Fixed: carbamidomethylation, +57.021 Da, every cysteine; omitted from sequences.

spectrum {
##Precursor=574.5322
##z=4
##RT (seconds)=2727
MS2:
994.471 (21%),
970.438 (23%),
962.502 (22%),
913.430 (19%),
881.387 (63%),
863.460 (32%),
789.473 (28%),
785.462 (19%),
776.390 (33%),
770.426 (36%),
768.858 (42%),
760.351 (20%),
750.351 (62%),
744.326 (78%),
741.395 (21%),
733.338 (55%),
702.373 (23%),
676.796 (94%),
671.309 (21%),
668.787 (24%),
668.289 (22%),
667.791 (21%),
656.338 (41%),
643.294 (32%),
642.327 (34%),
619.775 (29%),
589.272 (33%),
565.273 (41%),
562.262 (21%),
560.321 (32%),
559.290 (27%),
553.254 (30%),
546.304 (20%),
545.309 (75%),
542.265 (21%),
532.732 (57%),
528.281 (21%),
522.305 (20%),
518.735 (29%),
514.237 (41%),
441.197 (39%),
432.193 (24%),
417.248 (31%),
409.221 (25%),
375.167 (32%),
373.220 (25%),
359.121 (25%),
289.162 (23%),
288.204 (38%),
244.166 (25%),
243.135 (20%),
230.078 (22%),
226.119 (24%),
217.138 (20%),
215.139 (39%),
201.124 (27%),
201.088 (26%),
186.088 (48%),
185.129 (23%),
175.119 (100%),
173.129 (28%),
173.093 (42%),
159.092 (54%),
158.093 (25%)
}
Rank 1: NPYLATVAINDELHTEHSDR [firm]
Modifications: none
Error: +3.0 ppm
Backbone bonds with an ion: 12 of 19
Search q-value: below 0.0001
Annotated peaks: 158.093 -> y1-NH3; 173.093 -> internal AT; 173.129 -> internal TV-CO; 175.119 -> y1; 185.129 -> internal LA; 201.124 -> internal TV; 215.139 -> internal EL-CO; 230.078 -> internal ND; 243.135 -> internal EL; 359.121 -> internal NDE; 375.167 -> b3; 432.193 -> y7-H2O++; 441.197 -> y7++; 514.237 -> y4; 542.265 -> b5-NH3; 553.254 -> y9-H2O++; 559.290 -> b5; 562.262 -> y9++; 619.775 -> y10++; 642.327 -> b6-H2O; 667.791 -> y11-H2O++; 668.289 -> y11-NH3++; 668.787 -> y11-NH3++ iso1; 676.796 -> y11++; 733.338 -> y12++; 741.395 -> b7-H2O; 744.326 -> y6; 760.351 -> y13-NH3++; 768.858 -> y13++; 776.390 -> b14++; 881.387 -> y7; 994.471 -> y8

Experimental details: The digestion used trypsin. Frag. method: HCD.